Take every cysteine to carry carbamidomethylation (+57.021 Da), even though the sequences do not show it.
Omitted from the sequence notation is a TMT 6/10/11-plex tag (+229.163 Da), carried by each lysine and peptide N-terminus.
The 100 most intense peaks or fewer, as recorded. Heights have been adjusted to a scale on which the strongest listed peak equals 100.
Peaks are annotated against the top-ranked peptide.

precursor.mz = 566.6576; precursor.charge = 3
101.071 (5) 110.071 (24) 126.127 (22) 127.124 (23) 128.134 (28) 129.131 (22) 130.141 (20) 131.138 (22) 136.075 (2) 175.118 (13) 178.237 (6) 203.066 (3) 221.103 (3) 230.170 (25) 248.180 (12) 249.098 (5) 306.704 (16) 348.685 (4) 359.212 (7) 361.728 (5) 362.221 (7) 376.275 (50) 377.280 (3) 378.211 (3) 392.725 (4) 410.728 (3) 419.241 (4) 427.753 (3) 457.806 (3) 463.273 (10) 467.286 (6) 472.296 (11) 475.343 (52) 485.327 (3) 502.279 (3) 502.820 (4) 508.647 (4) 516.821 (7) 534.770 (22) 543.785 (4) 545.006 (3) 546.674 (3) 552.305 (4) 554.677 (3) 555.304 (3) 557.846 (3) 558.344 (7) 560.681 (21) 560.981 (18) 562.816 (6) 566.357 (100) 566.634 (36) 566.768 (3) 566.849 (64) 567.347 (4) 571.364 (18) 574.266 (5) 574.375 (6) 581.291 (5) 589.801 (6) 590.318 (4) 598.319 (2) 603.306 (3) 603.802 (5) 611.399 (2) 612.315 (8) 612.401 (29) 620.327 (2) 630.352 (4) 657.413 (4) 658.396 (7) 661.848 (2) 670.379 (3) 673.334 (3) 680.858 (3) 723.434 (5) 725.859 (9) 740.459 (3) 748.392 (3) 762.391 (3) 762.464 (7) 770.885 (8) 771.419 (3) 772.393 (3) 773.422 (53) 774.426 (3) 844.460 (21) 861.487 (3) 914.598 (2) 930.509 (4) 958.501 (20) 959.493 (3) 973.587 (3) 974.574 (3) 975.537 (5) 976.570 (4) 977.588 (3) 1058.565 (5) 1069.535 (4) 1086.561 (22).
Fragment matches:
- y1, 376.28
- y2, 475.34
- y3, 612.40
- y3++, 306.70
- y4, 740.46
- y5++, 427.75
- y6++, 463.27
- y10++, 670.38
- b1, 359.21
- b2, 472.30
- b3, 571.36
- b4, 658.40
- b5, 773.42
- b6, 844.46
- b7, 958.50
- b8, 1086.56
- b9++, 612.32
- b10++, 661.85
- y4-NH3, 723.43
- y4-NH3++, 362.22
- y5-NH3++, 419.24
- b8-NH3, 1069.54
- b9-H2O++, 603.31
- b9-NH3++, 603.80
- a7, 930.51
- a8, 1058.57
- p-NH3+++, 560.98
- int(SD), 203.07
- immonium Q, 101.07
- immonium H, 110.07
- cleaved tag, 230.17
- reporter, 126.13
- reporter, 127.12
- reporter, 128.13
- reporter, 129.13
- reporter, 130.14
- reporter, 131.14
- y1 isotope, 377.28
- b5 isotope, 774.43
Assignment: ELVSDANQHVK
Conf.: 0.99
Mods: only the fixed ones; Elemental formula: C68[13C]8H126N18[15N]2O23; Monoisotopic mass: 1696.9514 Da; Protein: Protein phosphatase 2 scaffold subunit Aalpha (PPP2R1A, A0ABI8AHM3); Organism: Felis catus; Neutral mass: 1696.951 Da; Stretches of unproven order: none

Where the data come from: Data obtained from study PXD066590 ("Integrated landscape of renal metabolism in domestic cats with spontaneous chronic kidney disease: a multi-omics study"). The sample comes from Felis catus. Sample conditions: material: kidney cortex. The protein sample was treated with trypsin for digestion. Spectrometer: Orbitrap Fusion Lumos.